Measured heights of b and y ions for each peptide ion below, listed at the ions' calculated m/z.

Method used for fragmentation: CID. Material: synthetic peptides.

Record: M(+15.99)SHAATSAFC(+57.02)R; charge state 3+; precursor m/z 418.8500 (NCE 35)
moz=175.1190; height=2; label=y1 | moz=241.6126; height=16; label=y3++ | moz=257.6076; height=1; label=b5++ | moz=277.1312; height=11; label=y4++ | moz=308.1314; height=5; label=b6++ | moz=320.6472; height=15; label=y5++
moz=335.1496; height=13; label=y2 | moz=351.6474; height=7; label=b7++ | moz=371.1711; height=2; label=y6++ | moz=372.1336; height=1; label=b3 | moz=387.1660; height=30; label=b8++ | moz=406.6896; height=100; label=y7++
moz=443.1707; height=1; label=b4 | moz=460.7002; height=4; label=b9++ | moz=482.2180; height=58; label=y3 | moz=510.7376; height=6; label=y9++ | moz=514.2078; height=3; label=b5 | moz=540.7155; height=2; label=b10++
moz=553.2551; height=13; label=y4 | moz=554.2537; height=5; label=y10++ | moz=615.2555; height=7; label=b6 | moz=640.2872; height=6; label=y5 | moz=702.2875; height=6; label=b7 | moz=773.3246; height=5; label=b8

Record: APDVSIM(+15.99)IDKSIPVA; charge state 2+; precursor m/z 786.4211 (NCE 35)
moz=286.1761; height=30; label=y3 | moz=383.1925; height=1; label=b4 | moz=399.2602; height=1; label=y4 | moz=583.3086; height=2; label=b6 | moz=587.2946; height=2; label=b11++ | moz=614.3872; height=3; label=y6
moz=643.8367; height=4; label=b12++ | moz=692.3630; height=5; label=b13++ | moz=729.4141; height=4; label=y7 | moz=730.3440; height=3; label=b7 | moz=741.8973; height=27; label=b14++ | moz=750.9025; height=3; label=y14++
moz=842.4982; height=2; label=y8 | moz=843.4280; height=3; label=b8 | moz=958.4550; height=4; label=b9 | moz=989.5336; height=3; label=y9 | moz=1086.5499; height=2; label=b10 | moz=1102.6177; height=2; label=y10
moz=1173.5820; height=3; label=b11 | moz=1189.6497; height=4; label=y11 | moz=1286.6660; height=100; label=b12 | moz=1288.7181; height=5; label=y12

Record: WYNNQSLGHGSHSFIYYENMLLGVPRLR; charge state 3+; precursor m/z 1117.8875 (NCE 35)
moz=349.2270; height=3; label=y6++ | moz=350.1499; height=2; label=b2 | moz=405.7690; height=1; label=y7++ | moz=444.3041; height=1; label=y3 | moz=462.3111; height=4; label=y8++ | moz=464.1928; height=3; label=b3
moz=541.3569; height=10; label=y4 | moz=550.7490; height=2; label=b9++ | moz=578.2358; height=5; label=b4 | moz=579.2598; height=2; label=b10++ | moz=584.8528; height=15; label=y10++ | moz=640.4253; height=3; label=y5
moz=649.3741; height=7; label=y11++ | moz=691.3052; height=3; label=b12++ | moz=697.4468; height=12; label=y6 | moz=706.2944; height=7; label=b5 | moz=730.9058; height=11; label=y12++ | moz=793.3264; height=8; label=b6
moz=808.3555; height=3; label=b14++ | moz=810.5308; height=9; label=y7 | moz=812.4374; height=23; label=y13++ | moz=864.8975; height=5; label=b15++ | moz=868.9794; height=6; label=y14++ | moz=906.4105; height=7; label=b7
moz=923.6149; height=6; label=y8 | moz=942.5137; height=10; label=y15++ | moz=946.4291; height=8; label=b16++ | moz=963.4319; height=32; label=b8 | moz=986.0297; height=13; label=y16++ | moz=1027.9608; height=7; label=b17++
moz=1054.6554; height=39; label=y9 | moz=1092.4822; height=26; label=b18++ | moz=1098.0752; height=34; label=y18++ | moz=1100.4908; height=67; label=b9 | moz=1126.5858; height=22; label=y19++ | moz=1149.5035; height=3; label=b19++
moz=1157.5123; height=5; label=b10 | moz=1168.6984; height=3; label=y10 | moz=1195.1154; height=13; label=y20++ | moz=1223.6261; height=100; label=y21++ | moz=1244.5443; height=4; label=b11 | moz=1271.5659; height=17; label=b21++
moz=1280.1681; height=42; label=y22++ | moz=1297.7408; height=8; label=y11 | moz=1323.6841; height=66; label=y23++ | moz=1328.1079; height=4; label=b22++ | moz=1356.6187; height=7; label=b23++ | moz=1381.6033; height=3; label=b12
moz=1406.1528; height=2; label=b24++ | moz=1444.7349; height=18; label=y25++ | moz=1454.6792; height=3; label=b25++ | moz=1460.8042; height=1; label=y12 | moz=1468.6353; height=3; label=b13 | moz=1501.7563; height=17; label=y26++
moz=1583.2880; height=2; label=y27++ | moz=1589.2719; height=12; label=b27++ | moz=1615.7036; height=2; label=b14 | moz=1623.8676; height=2; label=y13 | moz=1728.7877; height=2; label=b15

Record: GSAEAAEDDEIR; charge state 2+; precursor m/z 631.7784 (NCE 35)
moz=216.0979; height=2; label=b3 | moz=288.2030; height=11; label=y2 | moz=345.1405; height=11; label=b4 | moz=388.6747; height=2; label=y6++ | moz=416.1776; height=22; label=b5 | moz=417.2456; height=10; label=y3
moz=424.1932; height=1; label=y7++ | moz=459.7118; height=3; label=y8++ | moz=487.2147; height=24; label=b6 | moz=524.2331; height=9; label=y9++ | moz=532.2725; height=15; label=y4 | moz=559.7516; height=21; label=y10++
moz=603.2676; height=2; label=y11++ | moz=616.2573; height=19; label=b7 | moz=647.2995; height=44; label=y5 | moz=731.2842; height=8; label=b8 | moz=776.3421; height=82; label=y6 | moz=846.3112; height=4; label=b9
moz=847.3792; height=100; label=y7 | moz=918.4163; height=64; label=y8 | moz=975.3538; height=10; label=b10 | moz=1047.4589; height=10; label=y9 | moz=1088.4379; height=14; label=b11 | moz=1118.4960; height=2; label=y10

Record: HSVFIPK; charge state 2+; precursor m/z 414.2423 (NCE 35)
moz=147.1128; height=11; label=y1 | moz=225.0982; height=15; label=b2 | moz=244.1656; height=78; label=y2 | moz=324.1666; height=7; label=b3 | moz=471.2350; height=11; label=b4 | moz=504.3181; height=7; label=y4
moz=584.3191; height=100; label=b5 | moz=603.3865; height=26; label=y5 | moz=681.3719; height=4; label=b6 | moz=690.4185; height=44; label=y6

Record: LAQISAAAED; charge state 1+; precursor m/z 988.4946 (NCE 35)
moz=426.2711; height=2; label=b4 | moz=513.3031; height=4; label=b5 | moz=563.2308; height=8; label=y6 | moz=584.3402; height=13; label=b6 | moz=655.3774; height=31; label=b7 | moz=676.3148; height=6; label=y7
moz=726.4145; height=66; label=b8 | moz=804.3734; height=6; label=y8 | moz=855.4570; height=100; label=b9

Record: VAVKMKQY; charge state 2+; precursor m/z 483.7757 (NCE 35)
moz=171.1128; height=31; label=b2 | moz=182.0812; height=26; label=y1 | moz=270.1812; height=12; label=b3 | moz=285.1412; height=2; label=y4++ | moz=310.1397; height=21; label=y2 | moz=329.2094; height=2; label=b6++
moz=349.1887; height=9; label=y5++ | moz=393.2387; height=78; label=b7++ | moz=398.2762; height=100; label=b4 | moz=434.2415; height=79; label=y7++ | moz=438.2347; height=16; label=y3 | moz=529.3167; height=27; label=b5
moz=569.2752; height=47; label=y4 | moz=657.4116; height=85; label=b6 | moz=697.3702; height=65; label=y5 | moz=785.4702; height=24; label=b7 | moz=796.4386; height=65; label=y6 | moz=867.4757; height=12; label=y7

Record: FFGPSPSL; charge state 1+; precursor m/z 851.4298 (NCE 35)
moz=295.1441; height=1; label=b2 | moz=316.1867; height=46; label=y3 | moz=352.1656; height=2; label=b3 | moz=403.2187; height=5; label=y4 | moz=449.2183; height=1; label=b4 | moz=500.2715; height=31; label=y5
moz=536.2504; height=28; label=b5 | moz=557.2930; height=100; label=y6 | moz=633.3031; height=6; label=b6 | moz=704.3614; height=9; label=y7 | moz=720.3351; height=27; label=b7